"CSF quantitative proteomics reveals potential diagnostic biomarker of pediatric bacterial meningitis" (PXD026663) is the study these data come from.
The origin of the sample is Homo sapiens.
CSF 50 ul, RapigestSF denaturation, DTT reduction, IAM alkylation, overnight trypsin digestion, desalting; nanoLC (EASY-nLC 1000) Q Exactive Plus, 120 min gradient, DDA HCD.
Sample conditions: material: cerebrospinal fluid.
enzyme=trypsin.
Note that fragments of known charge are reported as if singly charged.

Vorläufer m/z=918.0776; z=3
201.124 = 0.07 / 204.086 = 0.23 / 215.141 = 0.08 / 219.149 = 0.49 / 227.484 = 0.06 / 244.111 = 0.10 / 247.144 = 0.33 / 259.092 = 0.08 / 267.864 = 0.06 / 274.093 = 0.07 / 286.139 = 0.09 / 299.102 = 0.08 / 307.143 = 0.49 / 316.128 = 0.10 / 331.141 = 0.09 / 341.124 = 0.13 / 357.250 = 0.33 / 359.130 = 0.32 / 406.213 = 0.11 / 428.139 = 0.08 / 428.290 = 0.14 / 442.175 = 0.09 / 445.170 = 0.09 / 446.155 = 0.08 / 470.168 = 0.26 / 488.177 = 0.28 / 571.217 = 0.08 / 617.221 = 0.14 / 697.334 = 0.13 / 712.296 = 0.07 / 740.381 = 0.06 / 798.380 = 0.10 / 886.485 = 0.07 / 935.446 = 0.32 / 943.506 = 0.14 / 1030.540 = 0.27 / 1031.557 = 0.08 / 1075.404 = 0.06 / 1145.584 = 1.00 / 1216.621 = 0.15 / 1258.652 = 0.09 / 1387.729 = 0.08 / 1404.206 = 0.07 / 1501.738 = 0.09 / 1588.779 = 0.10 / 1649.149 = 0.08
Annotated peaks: 307.14 (y2), 406.21 (y3), 697.33 (y5), 798.38 (y6), 935.45 (y7), 1145.58 (y9), 1216.62 (y10), 359.13 (b3), 488.18 (b4), 617.22 (b5), 341.12 (b3-H2O), 470.17 (b4-H2O), 712.30 (b6-H2O), 331.14 (a3), 244.11 (internal GW), 259.09 (internal EE), 286.14 (internal GEV), 316.13 (internal WE), 445.17 (internal WEE)
Suggested sequence: N[+0.9840]GWEEIGEVDENYAPIHTYQVC[+57.0215]K 90%
PTMs: deamidation on N1 and carbamidomethylation on C22 | Elemental formula: C121H174N30O42S | Monoisotopic mass: 2751.2123 Da | Precursor mass error: -0.5 ppm | Bonds covered: 10 of 22 | Taxon: Homo sapiens | Observed mass: 2751.211 Da